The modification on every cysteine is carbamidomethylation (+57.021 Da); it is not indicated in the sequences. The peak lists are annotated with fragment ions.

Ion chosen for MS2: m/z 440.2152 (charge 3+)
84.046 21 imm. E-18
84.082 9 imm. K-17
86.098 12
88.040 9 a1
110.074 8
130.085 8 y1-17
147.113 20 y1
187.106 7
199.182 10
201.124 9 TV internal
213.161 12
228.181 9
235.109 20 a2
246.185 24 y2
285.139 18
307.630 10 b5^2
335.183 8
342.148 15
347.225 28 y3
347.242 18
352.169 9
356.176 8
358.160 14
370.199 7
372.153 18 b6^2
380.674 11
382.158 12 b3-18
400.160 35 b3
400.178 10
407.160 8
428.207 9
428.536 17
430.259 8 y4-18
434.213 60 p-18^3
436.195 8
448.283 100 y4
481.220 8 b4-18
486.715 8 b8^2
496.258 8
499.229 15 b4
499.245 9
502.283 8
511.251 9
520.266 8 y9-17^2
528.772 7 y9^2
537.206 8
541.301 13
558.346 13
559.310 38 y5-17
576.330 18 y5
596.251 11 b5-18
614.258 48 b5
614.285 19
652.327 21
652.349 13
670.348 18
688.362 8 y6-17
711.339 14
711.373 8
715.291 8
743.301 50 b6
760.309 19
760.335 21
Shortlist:
  DFHVDEQTTVK: 99%
Mods: none
Molecular formula: C57H87N15O21
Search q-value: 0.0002
Species: Bos taurus
Order not shown by the fragments: D1-F2

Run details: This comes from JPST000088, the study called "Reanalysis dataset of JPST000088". Organism(s): Homo sapiens. Protease for the digest: trypsin. Instrument used: TripleTOF 5600.